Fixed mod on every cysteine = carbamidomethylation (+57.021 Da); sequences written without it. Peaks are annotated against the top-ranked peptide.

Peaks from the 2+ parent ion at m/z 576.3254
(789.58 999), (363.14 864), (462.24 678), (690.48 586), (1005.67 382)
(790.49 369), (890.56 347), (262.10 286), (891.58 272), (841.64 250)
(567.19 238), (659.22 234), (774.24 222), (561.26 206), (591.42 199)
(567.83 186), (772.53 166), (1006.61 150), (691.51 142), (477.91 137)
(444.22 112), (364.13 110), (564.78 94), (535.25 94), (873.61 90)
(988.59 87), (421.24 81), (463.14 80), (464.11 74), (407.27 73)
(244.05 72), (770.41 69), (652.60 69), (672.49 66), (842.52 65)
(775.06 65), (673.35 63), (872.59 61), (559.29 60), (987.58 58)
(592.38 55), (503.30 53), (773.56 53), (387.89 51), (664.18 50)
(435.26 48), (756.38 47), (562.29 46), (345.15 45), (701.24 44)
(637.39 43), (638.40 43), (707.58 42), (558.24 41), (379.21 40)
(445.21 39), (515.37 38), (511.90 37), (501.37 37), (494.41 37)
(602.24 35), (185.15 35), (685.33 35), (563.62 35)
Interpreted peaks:
789.58	b7
363.14	y3
462.24	y4
690.48	b6
1005.67	b9
790.49	b7 13C
890.56	b8
262.10	y2
567.19	prec-H2O^2
561.26	y5
591.42	b5
772.53	b7-NH3
691.51	b6 13C
444.22	y4-H2O
364.13	y3 13C
873.61	b8-NH3
988.59	b9-NH3
463.14	y4 13C
244.05	y2-H2O
672.49	b6-H2O
872.59	b8-H2O
987.58	b9-H2O
592.38	b5 13C
756.38	y7-NH3
562.29	y5 13C
345.15	y3-H2O
379.21	b3
Call: QLHVIVVTDQ (very strong)
Modifications: none
Formula: C51H86N14O16
Monoisotopic mass: 1150.6346 Da
Intensity explained: 68%
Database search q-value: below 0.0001
Protein match: LUD domain-containing protein (L860_08660, A0A9X5LSF5)
Neutral mass: 1150.636 Da

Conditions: Species sampled: Cutibacterium granulosum DSM 20700. Digestion was done with trypsin. Note that the data were acquired on Orbitrap Fusion Lumos with CID fragmentation. Fragment m/z values are accurate only to about 0.5.